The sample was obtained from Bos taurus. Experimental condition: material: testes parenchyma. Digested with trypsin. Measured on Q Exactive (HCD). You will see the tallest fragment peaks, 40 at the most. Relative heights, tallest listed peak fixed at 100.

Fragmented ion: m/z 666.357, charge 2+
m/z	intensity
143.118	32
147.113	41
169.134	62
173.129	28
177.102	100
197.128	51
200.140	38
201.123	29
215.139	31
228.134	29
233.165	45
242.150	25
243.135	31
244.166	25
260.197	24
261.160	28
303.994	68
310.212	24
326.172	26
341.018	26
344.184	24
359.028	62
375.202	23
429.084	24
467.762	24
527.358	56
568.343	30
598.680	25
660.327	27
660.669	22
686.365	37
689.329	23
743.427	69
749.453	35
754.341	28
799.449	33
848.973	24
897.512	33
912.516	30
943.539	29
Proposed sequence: LETIQAQLDSLT
Chance of being right: 0.90
Share of listed intensity explained: 10%; Bond coverage: 3 of 11; Source protein: COMM domain containing 10 (COMMD10, A4FUB5); Taxon: Bos taurus; Observed mass: 1330.699 Da; Order not shown by the fragments: L1-E2, I4-L8, D9-T12
Ions assigned:
* 215.139 = a2
* 243.135 = b2
* 326.172 = b3-H2O
* 344.184 = b3
* 897.512 = b8